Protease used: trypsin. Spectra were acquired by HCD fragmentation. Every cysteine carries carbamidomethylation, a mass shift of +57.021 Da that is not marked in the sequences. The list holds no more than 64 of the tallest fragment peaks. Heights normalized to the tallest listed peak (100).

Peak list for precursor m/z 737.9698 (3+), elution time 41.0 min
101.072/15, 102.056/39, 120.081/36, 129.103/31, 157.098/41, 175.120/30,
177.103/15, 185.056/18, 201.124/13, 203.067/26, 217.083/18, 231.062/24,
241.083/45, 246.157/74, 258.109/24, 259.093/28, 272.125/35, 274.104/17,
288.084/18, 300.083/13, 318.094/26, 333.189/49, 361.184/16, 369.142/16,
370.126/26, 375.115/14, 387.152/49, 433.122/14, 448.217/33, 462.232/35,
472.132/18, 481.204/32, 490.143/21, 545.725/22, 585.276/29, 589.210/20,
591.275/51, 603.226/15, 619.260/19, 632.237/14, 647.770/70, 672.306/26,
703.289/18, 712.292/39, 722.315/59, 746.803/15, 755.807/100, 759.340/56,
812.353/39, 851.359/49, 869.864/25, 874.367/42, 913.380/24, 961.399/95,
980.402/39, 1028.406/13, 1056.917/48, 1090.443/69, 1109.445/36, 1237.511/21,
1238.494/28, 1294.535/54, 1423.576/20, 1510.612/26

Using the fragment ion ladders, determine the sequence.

Since the precursor at m/z 737.9698 has charge 3+, its neutral mass is 2210.888 Da.

y ions: C-terminus first, starting mass water plus a proton (19.018):
y1 175.120: +156.102 = R
y2 246.157: +71.037 = A
y3 333.189: +87.032 = S
y4 448.217: +115.028 = D
y5 585.276: +137.059 = H
y6 672.306: +87.030 = S
y7 759.340: +87.034 = S
y8 874.367: +115.027 = D
y9 961.399: +87.032 = S
y10 1090.443: +129.044 = E
y11 1237.511: +147.068 = F
y12 1294.535: +57.024 = G
y13 1423.576: +129.041 = E
y14 1510.612: +87.036 = S
Step from the final y ion to the whole peptide (MH+): 701.28 = unidentified residues

The b series goes from the N-terminus, and its starting value is a proton (1.007):
b? 157.098: +156.091 = maybe R, or G + V; order not shown
b? 272.125: +115.027 = D
b? 387.152: +115.027 = D
b? 589.210: +202.058 = maybe A + M, or D + S; order not shown

b 589.210 plus y 1510.612 differs from the neutral mass plus two protons by 113.08 = L/I

These steps get as far as <156.091>DD<202.058>LSEGFESDSSHDSAR, leaving the gaps open. L stands for leucine or isoleucine, which have the same mass.

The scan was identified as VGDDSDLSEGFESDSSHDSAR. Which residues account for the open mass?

The gap of 156.091 is VG, calculated 156.090.
The gap of 202.058 is SD, calculated 202.059.
The whole peptide comes to 2210.884 Da, against 2210.888 measured.

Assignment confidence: very strong
Assigned peaks:
immonium E: 102.056
immonium F: 120.081
a_2: 129.103
b_2: 157.098
y_1: 175.120
int DS-H2O: 185.056
int LS: 201.124
int DS: 203.067
int SE: 217.083
int DD: 231.062
y_2: 246.157
b_3: 272.125
int SEG: 274.104
int GDD: 288.084
int DDS-H2O: 300.083
int DDS: 318.094
y_3: 333.189
b_4-H2O: 369.142
int GDDS: 375.115
b_4: 387.152
int DDSD: 433.122
y_4: 448.217
y_9(2+): 481.204
y_10(2+): 545.725
y_5: 585.276
b_6: 589.210
y_11(2+): 619.260
y_12(2+): 647.770
y_6: 672.306
y_13-H2O(2+): 703.289
y_13(2+): 712.292
y_14-H2O(2+): 746.803
y_14(2+): 755.807
y_7: 759.340
y_15(2+): 812.353
y_16(2+): 869.864
y_8: 874.367
y_17(2+): 913.380
y_9: 961.399
y_19(2+): 1028.406
y_20(2+): 1056.917
y_10: 1090.443
y_11: 1237.511
y_12: 1294.535
y_13: 1423.576
y_14: 1510.612